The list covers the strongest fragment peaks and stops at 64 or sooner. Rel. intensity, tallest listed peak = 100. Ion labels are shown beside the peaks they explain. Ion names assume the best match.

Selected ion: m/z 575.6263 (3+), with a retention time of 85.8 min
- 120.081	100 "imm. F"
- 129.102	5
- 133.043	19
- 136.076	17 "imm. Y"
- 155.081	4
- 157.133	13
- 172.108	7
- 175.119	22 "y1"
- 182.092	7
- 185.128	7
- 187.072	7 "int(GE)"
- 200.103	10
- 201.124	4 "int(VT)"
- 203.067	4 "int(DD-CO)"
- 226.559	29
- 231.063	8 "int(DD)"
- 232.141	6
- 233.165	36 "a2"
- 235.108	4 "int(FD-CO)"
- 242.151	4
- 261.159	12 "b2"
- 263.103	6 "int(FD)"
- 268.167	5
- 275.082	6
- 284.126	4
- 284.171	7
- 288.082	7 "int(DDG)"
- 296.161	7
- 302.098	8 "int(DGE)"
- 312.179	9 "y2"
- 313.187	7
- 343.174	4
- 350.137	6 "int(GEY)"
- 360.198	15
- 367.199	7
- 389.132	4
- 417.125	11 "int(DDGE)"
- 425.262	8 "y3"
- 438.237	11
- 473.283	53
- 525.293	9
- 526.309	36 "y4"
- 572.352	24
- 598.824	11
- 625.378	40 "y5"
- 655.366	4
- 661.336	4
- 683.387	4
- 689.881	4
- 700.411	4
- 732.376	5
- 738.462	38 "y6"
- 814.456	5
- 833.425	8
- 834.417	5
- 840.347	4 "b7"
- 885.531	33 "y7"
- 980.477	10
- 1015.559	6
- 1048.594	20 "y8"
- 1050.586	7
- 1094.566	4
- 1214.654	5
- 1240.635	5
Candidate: IFDDGEYFLVTLHR (confident)
PTMs: none
Molecular formula: C81H117N19O23
Monoisotopic mass: 1723.8570 Da
Cleavages seen: 9 of 13
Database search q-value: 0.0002
Protein: UDP-N-acetylglucosamine 2-epimerase (non-hydrolyzing) (Ferpe_0737, H9UBG4)
Species: Fervidobacterium pennivorans

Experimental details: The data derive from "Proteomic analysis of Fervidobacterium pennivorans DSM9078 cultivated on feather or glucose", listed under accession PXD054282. The material is from Fervidobacterium pennivorans DSM 9078. Sample details: strain: DSM 9078; genome: CP003260. The sample was digested using trypsin. The instrument in this experiment was Orbitrap Exploris 480.